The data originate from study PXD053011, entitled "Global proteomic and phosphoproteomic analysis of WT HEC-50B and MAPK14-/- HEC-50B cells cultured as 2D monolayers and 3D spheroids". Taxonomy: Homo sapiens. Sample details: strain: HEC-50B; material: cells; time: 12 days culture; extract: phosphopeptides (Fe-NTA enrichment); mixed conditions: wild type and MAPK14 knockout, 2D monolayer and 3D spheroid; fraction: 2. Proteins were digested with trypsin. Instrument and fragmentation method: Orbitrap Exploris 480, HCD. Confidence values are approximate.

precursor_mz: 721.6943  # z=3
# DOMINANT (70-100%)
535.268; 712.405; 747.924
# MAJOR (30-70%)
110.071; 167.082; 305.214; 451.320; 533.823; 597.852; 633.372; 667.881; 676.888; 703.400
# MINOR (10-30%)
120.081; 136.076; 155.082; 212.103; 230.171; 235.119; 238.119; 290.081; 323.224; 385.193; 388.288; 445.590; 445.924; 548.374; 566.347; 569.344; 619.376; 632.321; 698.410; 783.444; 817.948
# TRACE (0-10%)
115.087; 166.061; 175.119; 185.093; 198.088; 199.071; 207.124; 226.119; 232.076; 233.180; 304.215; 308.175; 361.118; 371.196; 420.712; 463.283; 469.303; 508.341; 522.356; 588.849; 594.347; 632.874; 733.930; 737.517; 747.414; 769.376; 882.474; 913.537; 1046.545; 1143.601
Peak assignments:
y1	451.320
y2	566.347
y5	913.537
b2	535.268
b3	632.321
b4	769.376
b4^2	385.193
b5^2	420.712
Imm-H	110.071
Imm-F	120.081
Imm-Y	136.076
cleaved tag	305.214
Peptide call: [TMTpro]-DDPHAC[Carbamidomethyl]YSTVFDK[TMTpro]
Chance of being right: 0.99
Modified residues: a TMTpro tag on the N-terminus, carbamidomethylation on C6 and a TMTpro tag on K13
Intensity explained: 25%
Bonds covered: 7 of 12
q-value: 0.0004
From protein: Albumin (ALB, P02769)
Protein positions: 387-399
Protein's organism: Bos taurus
Observed mass: 2162.061 Da